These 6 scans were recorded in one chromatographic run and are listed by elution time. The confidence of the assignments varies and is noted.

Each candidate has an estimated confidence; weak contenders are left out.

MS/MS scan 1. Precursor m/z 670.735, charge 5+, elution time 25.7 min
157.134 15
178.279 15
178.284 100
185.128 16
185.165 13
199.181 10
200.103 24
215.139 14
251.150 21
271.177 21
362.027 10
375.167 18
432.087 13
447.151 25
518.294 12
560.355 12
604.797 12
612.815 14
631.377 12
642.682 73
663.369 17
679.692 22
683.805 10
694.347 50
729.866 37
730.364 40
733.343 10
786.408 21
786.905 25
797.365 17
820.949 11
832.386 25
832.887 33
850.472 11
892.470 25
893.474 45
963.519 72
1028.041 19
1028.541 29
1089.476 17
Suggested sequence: KGAIGEGM(ox)VFKDTDEALLAYQNGYVHLHTR [0.60]
Ion assignments:
612.815: y(10)++
663.369: y(5)
694.347: y(11)++
729.866: y(12)++
730.364: y(12)++ 13C
786.408: y(13)++
786.905: y(13)++ 13C

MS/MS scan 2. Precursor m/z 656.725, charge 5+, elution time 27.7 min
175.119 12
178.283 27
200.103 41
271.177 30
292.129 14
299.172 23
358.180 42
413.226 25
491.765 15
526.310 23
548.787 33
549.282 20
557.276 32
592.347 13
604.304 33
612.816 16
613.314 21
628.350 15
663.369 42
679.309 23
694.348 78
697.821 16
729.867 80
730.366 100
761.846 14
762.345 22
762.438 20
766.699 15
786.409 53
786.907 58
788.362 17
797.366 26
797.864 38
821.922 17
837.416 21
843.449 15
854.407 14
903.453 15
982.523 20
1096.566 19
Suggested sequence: DAIGEGM(ox)VFKDTDEALLAYQNGYVHLHTR [0.90]
Ion assignments:
175.119: y(1)
292.129: int(YQ)
413.226: y(3)
491.765: y(8)++
526.310: y(4)
548.787: y(9)++
604.304: y(10)-NH3++
612.816: y(10)++
613.314: y(10)++ 13C
663.369: y(5)
694.348: y(11)++
729.867: y(12)++
730.366: y(12)++ 13C
762.438: y(6)
786.409: y(13)++
786.907: y(13)++ 13C
982.523: y(8)
1096.566: y(9)

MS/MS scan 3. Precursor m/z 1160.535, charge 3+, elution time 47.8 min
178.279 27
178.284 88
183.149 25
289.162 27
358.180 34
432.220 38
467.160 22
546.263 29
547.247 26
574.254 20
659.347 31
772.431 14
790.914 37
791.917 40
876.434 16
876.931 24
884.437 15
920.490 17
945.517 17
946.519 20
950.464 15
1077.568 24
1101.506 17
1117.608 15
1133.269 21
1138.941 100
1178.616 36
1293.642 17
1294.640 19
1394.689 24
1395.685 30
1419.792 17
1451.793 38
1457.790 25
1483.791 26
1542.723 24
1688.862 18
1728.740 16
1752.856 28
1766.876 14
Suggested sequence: ETGEVKDQEVFM(ox)GDFPIM(ox)TDTGTFIINGAER [0.90]
Ion assignments:
358.180: int(PIM(ox))
432.220: y(4)
467.160: int(FM(ox)GD)
546.263: y(5)
574.254: int(PIM(ox)TD)
659.347: y(6)
772.431: y(7)
876.434: y(16)++
876.931: y(16)++ 13C
1077.568: y(10)
1178.616: y(11)
1293.642: y(12)
1294.640: y(12) 13C
1394.689: y(13)
1395.685: y(13) 13C
1728.740: b(15)

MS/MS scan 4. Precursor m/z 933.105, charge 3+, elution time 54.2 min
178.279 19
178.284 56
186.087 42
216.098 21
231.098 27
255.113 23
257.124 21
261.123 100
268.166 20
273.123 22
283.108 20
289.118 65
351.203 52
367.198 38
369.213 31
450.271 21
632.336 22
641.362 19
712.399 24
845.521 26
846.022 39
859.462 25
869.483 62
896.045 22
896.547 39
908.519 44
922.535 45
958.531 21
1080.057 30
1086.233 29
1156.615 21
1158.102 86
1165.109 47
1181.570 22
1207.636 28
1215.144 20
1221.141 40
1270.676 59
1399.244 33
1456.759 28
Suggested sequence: EFFESSQLSQFMDQANPLAELTHK [0.60]
Ion assignments:
908.519: y(8)

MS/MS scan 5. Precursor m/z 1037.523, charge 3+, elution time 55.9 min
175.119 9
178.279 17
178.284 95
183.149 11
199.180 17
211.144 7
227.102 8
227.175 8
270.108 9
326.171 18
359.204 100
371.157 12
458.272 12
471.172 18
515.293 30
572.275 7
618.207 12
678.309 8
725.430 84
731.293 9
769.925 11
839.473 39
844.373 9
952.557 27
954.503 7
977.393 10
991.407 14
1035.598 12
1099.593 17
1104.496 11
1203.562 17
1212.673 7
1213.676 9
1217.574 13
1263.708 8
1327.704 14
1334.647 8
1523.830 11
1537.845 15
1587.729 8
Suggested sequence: LVPEEDM(ox)PYLPDGTPIDIM(ox)LNPLGVPSR [0.90]
Ion assignments:
175.119: y(1)
183.149: int(LP-CO)
211.144: int(LP)
227.102: int(PE)
270.108: int(PDG)
326.171: int(VPE)
359.204: y(3)
371.157: int(PDGT)
458.272: y(4)
471.172: int(PEED)
515.293: y(5)
618.207: int(PEEDM(ox))
725.430: y(7)
839.473: y(8)
952.557: y(9)
954.503: y(18)++
1035.598: y(10)-CH4SO
1099.593: y(10)
1203.562: b(10)
1212.673: y(11)
1213.676: y(11) 13C
1263.708: y(12)-CH4SO
1327.704: y(12)
1537.845: y(14)

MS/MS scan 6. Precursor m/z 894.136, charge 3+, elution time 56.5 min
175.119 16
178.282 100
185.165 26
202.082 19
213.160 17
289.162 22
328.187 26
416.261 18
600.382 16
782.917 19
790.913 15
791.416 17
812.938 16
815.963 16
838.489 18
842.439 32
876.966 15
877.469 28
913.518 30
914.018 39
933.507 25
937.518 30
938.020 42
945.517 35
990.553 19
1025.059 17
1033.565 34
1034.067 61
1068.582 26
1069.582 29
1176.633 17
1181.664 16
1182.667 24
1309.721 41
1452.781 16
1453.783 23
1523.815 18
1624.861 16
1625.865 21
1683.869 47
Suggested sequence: NSQDAISLIQTAEGALTETHAILQR [0.90]
Ion assignments:
175.119: y(1)
202.082: b(2)
416.261: y(3)
600.382: y(5)
838.489: y(7)
1068.582: y(9)
1069.582: y(9) 13C
1181.664: y(10)
1182.667: y(10) 13C
1309.721: y(12)

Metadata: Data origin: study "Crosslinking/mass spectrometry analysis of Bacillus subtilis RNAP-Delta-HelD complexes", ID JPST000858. Crosslinking mass spectrometry was used to probe how binding of the delta subunit and HelD reshapes Bacillus subtilis RNA polymerase. RNAP purified from a helD/rpoE deletion strain was assembled alone, with delta, with HelD, or with both. Each complex was crosslinked with sulfo-SDA and analysed unfractionated and as size-exclusion fractions enriched for crosslinked peptides. Experimental condition: organism: Bacillus subtilis; material: purified RNA polymerase complex; genotype: RNAP from helD and rpoE (delta) deletion strain; treatment: none (RNAP alone); extract: SEC-enriched crosslinked peptides; fraction: SEC fraction 5. Cleaved with trypsin. The peptides were measured on Orbitrap Fusion Lumos.